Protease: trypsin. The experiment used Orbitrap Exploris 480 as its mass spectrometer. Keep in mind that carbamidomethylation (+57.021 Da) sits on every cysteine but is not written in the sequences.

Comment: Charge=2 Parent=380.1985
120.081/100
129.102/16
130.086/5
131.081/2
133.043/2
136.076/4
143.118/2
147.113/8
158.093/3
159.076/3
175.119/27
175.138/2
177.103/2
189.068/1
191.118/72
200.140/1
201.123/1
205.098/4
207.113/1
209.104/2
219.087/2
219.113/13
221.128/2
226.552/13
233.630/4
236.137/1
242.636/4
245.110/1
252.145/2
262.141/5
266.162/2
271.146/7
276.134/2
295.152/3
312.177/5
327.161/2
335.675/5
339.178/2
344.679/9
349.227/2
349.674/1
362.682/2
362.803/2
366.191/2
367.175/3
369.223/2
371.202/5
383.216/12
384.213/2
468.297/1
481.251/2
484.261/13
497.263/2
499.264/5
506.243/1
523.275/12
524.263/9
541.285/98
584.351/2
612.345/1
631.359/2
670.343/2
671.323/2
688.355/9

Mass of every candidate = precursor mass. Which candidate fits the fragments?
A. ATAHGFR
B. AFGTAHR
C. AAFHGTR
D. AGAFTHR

Option B. Matching b and y ions: 3 for A, 11 for B, 3 for C and 4 for D.

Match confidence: confident
Explained peaks: F immonium = 120.081, internal GT-CO = 131.081, y1-NH3 = 158.093, internal GT = 159.076, y1 = 175.119, internal FG-CO = 177.103, a2 = 191.118, internal FG = 205.098, internal AH = 209.104, b2 = 219.113, y4-H2O 2+ = 233.630, y4 2+ = 242.636, y5-H2O 2+ = 262.141, y5 2+ = 271.146, b3 = 276.134, y2-NH3 = 295.152, y2 = 312.177, y6-H2O 2+ = 335.675, y6 2+ = 344.679, y3-NH3 = 366.191, internal GTAH = 367.175, y3 = 383.216, y4 = 484.261, y5-H2O = 523.275, y5-NH3 = 524.263, y5 = 541.285, y6-H2O = 670.343, y6-NH3 = 671.323, y6 = 688.355